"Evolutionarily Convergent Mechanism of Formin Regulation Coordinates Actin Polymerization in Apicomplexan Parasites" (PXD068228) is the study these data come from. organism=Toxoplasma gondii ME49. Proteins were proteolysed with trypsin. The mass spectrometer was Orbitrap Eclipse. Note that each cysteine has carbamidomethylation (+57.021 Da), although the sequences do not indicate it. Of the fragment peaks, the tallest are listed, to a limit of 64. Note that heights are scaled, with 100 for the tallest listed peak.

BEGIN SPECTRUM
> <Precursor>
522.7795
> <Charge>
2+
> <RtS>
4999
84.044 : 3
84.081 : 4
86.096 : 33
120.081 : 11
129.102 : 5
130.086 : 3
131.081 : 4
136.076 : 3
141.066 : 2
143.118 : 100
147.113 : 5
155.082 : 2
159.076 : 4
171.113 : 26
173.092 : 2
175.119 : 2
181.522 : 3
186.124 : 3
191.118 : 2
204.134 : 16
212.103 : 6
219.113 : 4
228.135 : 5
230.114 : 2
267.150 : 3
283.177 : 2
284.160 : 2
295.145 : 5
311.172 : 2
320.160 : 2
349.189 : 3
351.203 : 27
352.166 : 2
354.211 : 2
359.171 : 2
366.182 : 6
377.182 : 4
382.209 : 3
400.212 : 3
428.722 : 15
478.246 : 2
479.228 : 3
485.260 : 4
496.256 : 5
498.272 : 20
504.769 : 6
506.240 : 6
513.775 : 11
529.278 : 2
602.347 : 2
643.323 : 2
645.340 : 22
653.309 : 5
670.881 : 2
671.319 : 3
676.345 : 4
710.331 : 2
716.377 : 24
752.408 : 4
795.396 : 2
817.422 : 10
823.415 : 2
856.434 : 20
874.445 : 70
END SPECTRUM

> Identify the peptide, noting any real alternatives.
GLGTAFFFGK
P(correct): 99%

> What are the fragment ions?
imm(K-NH3): 84.081
imm(L/I): 86.096
imm(F): 120.081
y1-H2O: 129.102
y1-NH3: 130.086
internal GT-CO: 131.081
internal GT-H2O: 141.066
a2: 143.118
y1: 147.113
internal TA-H2O: 155.082
internal GT: 159.076
b2: 171.113
internal TA: 173.092
y2-H2O: 186.124
internal AF-CO: 191.118
y2: 204.134
internal GTA-H2O: 212.103
internal AF: 219.113
b3: 228.135
internal GTA: 230.114
internal FF-CO: 267.150
internal FF: 295.145
b4-H2O: 311.172
internal TAF: 320.160
y3: 351.203
internal FFG: 352.166
internal AFF: 366.182
internal GTAF: 377.182
b5-H2O: 382.209
y8-H2O²⁺: 428.722
y9-H2O²⁺: 485.260
y4: 498.272
parent-H2O²⁺: 513.775
b6-H2O: 529.278
y5: 645.340
b7-H2O: 676.345
y6: 716.377
y7: 817.422
b8-H2O: 823.415
y8-H2O: 856.434
y8: 874.445

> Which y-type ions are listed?
y1, y2, y3, y4, y5, y6, y7 and y8.

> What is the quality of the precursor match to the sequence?
Expected m/z 522.7793; deviation +0.4 ppm.